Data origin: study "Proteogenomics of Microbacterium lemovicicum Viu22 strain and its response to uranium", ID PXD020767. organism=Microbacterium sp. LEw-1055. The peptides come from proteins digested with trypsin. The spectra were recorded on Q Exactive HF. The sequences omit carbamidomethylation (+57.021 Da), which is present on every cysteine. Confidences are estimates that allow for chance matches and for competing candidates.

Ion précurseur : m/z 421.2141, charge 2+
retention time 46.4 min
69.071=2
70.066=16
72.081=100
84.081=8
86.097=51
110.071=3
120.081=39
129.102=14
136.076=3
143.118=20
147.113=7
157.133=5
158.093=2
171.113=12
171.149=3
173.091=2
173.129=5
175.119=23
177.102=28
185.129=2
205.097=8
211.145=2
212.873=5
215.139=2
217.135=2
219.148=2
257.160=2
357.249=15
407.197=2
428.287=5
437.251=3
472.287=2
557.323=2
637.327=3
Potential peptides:
1) GFAEYVR: fair
Measured neutral mass: 840.414 Da
What each peak is:
72.081,immonium V
120.081,immonium F
136.076,immonium Y
158.093,y1-NH3
175.119,y1
177.102,a2
205.097,b2
257.160,y2-NH3
437.251,y3
637.327,y5